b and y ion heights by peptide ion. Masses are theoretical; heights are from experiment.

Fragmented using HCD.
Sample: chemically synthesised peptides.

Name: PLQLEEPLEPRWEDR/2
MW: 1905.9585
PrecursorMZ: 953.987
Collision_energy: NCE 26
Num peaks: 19
175.12 100 y_1
211.14 3 b_2
290.15 53 y_2
339.20 31 b_3
419.19 2 y_3
452.29 10 b_4
581.33 23 b_5
599.30 24 y_9^2
605.27 9 y_4
663.83 29 y_10^2
710.37 47 b_6
784.89 3 y_12^2
848.92 13 y_13^2
858.42 75 y_6
920.51 7 b_8
1049.55 41 b_9
1197.60 25 y_9
1326.64 6 y_10
1732.85 24 b_14

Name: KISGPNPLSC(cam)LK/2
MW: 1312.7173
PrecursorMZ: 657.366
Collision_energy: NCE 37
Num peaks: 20
147.11 29 y_1
242.19 17 b_2
260.20 13 y_2
299.17 2 b_6^2
329.22 8 b_3
347.70 4 b_7^2
420.23 29 y_3
447.76 4 b_9^2
507.26 52 y_4
597.34 29 b_6
620.34 6 y_5
717.40 100 y_6
807.47 4 b_8
831.44 6 y_7
894.50 6 b_9
928.49 21 y_8
985.51 25 y_9
1054.54 12 b_10
1072.55 73 y_10
1185.63 15 y_11

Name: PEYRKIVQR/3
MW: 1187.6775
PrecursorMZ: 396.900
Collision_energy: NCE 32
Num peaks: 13
175.12 41 y_1
227.10 6 b_2
303.18 6 y_2
337.68 2 b_5^2
394.23 1 b_6^2
400.27 3 y_6^2
402.25 18 y_3
481.80 70 y_7^2
507.79 2 b_8^2
515.33 12 y_4
546.32 100 y_8^2
643.42 16 y_5
674.36 4 b_5

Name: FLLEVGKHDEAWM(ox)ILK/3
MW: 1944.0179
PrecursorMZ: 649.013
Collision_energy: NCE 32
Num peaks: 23
147.11 17 y_1
260.20 26 y_2
261.16 87 b_2
373.28 11 y_3
374.24 8 b_3
503.29 6 b_4
520.32 5 y_4
579.78 20 y_9^2
584.80 1 b_10^2
643.83 5 y_10^2
672.34 27 y_11^2
706.40 6 y_5
721.88 43 y_12^2
786.40 44 y_13^2
842.94 100 y_14^2
899.48 14 y_15^2
906.48 10 y_7
1021.50 14 y_8
1158.56 22 y_9
1239.64 1 b_11
1286.66 2 y_10
1343.68 4 y_11
1425.72 4 b_12

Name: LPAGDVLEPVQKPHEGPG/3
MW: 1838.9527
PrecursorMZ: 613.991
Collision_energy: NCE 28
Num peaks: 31
173.09 33 y_2
211.14 28 b_2
230.11 15 y_3
282.18 8 b_3
339.20 3 b_4
359.16 8 y_4
425.21 5 y_8^2
454.23 8 b_5
496.22 5 y_5
523.27 100 y_10^2
553.30 33 b_6
587.80 10 y_11^2
593.27 44 y_6
644.34 13 y_12^2
666.38 15 b_7
693.87 10 y_13^2
721.36 21 y_7
741.41 5 b_14^2
751.39 8 y_14^2
779.90 33 y_15^2
795.42 38 b_8
805.93 3 b_15^2
815.42 56 y_16^2
834.44 8 b_16^2
849.42 26 y_8
863.94 26 y_17^2
948.49 8 y_9
991.55 3 b_10
1045.54 49 y_10
1174.59 8 y_11
1287.67 3 y_12